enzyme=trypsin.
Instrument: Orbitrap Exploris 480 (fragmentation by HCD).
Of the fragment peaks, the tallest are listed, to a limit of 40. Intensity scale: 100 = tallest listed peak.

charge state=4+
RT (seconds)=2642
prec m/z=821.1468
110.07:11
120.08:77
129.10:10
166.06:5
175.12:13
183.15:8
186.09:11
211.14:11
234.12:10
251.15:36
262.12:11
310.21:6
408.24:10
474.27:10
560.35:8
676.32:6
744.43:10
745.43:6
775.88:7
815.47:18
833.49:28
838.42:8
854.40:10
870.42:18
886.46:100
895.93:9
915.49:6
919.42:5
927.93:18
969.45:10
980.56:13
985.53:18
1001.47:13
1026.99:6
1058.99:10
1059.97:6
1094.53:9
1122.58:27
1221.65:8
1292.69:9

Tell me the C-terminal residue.
R, arginine.

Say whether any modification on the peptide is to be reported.
Yes, this peptide has oxidation on M18.

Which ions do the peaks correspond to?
{"y1 +R": 175.12, "y4 +EAV": 474.27, "y6 +SD": 676.32, "y8 +PI": 886.46, "y9 +V": 985.53, "y10 +H": 1122.58, "y11 +V": 1221.65, "y12 +A": 1292.69, "y16(2+)": 870.42, "y17(2+) +D": 927.93, "y18(2+) +F": 1001.47, "y19(2+) +D": 1058.99, "b2 +LH": 251.15, "b5 +PLV": 560.35, "b8 +TTA": 833.49, "b9 +F": 980.56, "y14-NH3(2+)": 775.88, "y16-CH4SO(2+)": 838.42, "y17-CH4SO(2+)": 895.93, "y17-NH3(2+)": 919.42, "y19-CH4SO(2+)": 1026.99, "b7-H2O": 744.43, "b8-H2O": 815.47, "b8-H2O(2+)": 408.24, "parent(3+)": 1094.53, "internal-PL-CO": 183.15, "internal-NA": 186.09, "internal-PL": 211.14, "internal-FN-CO": 234.12, "internal-FN": 262.12, "internal-PLV": 310.21, "Imm-H": 110.07, "Imm-F": 120.08}

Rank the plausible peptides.
LHPLVTTAFNADFDGDQM[Oxidation]AVHVPISDEAVR - very high, 99%

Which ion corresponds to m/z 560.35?
The signal at m/z 560.35 is annotated b5: the first 5 residues (LHPLV), charge 1+.

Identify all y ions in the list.
y1, y4, y6, y8, y9, y10, y11, y12, y16, y17, y18 and y19.

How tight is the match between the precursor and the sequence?
The calculated m/z is 821.1528, so the error is -7.4 ppm.

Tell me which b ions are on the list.
b2, b5, b8 and b9.